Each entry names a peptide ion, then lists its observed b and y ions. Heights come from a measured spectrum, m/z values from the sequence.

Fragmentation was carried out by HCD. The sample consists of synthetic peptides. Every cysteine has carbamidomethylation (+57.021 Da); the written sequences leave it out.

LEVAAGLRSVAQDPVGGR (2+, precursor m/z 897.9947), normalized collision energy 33
175.119 9 y(1)+
243.134 6 b(2)+
289.162 2 y(3)+
342.202 4 b(3)+
485.283 100 y(5)+
656.360 2 y(13)++
776.931 12 y(16)++
810.483 2 b(8)+
985.506 4 y(10)+
996.584 2 b(10)+
1067.621 2 b(11)+
1195.679 3 b(12)+
1310.706 84 b(13)+
1311.713 18 y(13)+

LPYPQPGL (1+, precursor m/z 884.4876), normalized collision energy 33
132.102 1 y(1)+
189.123 5 y(2)+
211.144 15 b(2)+
286.176 100 y(3)+
374.207 15 b(3)+
414.235 3 y(4)+
471.260 8 b(4)+
511.287 24 y(5)+
599.319 18 b(5)+
674.351 8 y(6)+
696.372 1 b(6)+
753.393 1 b(7)+
771.404 5 y(7)+

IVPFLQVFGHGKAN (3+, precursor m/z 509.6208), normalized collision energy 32
133.061 46 y(1)+
213.160 100 b(2)+
263.640 21 y(5)++
332.193 10 y(3)+
365.685 16 y(7)++
389.214 53 y(4)+
479.249 25 y(9)++
526.273 29 y(5)+
535.791 75 y(10)++
583.295 70 y(6)+
609.325 65 y(11)++
657.851 98 y(12)++
730.363 76 y(7)+
829.432 54 y(8)+
957.490 22 y(9)+
1070.574 47 y(10)+

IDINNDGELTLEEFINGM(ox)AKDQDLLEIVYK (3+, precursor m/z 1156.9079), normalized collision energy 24
147.113 7 y(1)+
229.118 31 b(2)+
310.176 24 y(2)+
342.202 19 b(3)+
409.245 17 y(3)+
456.245 29 b(4)+
522.329 6 y(4)+
570.288 25 b(5)+
682.377 6 y(11)++
685.315 39 b(6)+
717.896 8 y(12)++
819.924 18 y(14)++
871.379 25 b(8)+
876.945 37 y(15)++
933.487 12 y(16)++
984.463 20 b(9)+
1007.022 27 y(17)++
1071.543 40 y(18)++
1085.511 10 b(10)+
1120.625 8 y(9)+
1136.064 36 y(19)++
1192.606 62 y(20)++
1198.595 7 b(11)+
1235.652 13 y(10)+
1243.130 100 y(21)++
1299.672 82 y(22)++
1327.638 6 b(12)+
1353.134 10 b(24)++
1364.193 17 y(23)++
1392.704 74 y(24)++
1450.218 43 y(25)++
1474.198 7 b(26)++
1507.239 31 y(26)++
1564.261 31 y(27)++
1620.803 7 y(28)++
1716.833 6 b(15)+

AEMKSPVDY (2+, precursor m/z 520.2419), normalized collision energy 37
182.081 100 y(1)+
201.087 57 b(2)+
297.108 55 y(2)+
322.657 3 b(6)++
332.127 8 b(3)+
396.177 2 y(3)+
460.222 13 b(4)+
493.229 33 y(4)+
547.254 39 b(5)+
580.261 13 y(5)+
644.307 9 b(6)+
708.356 8 y(6)+
743.376 6 b(7)+
839.397 12 y(7)+
858.403 4 b(8)+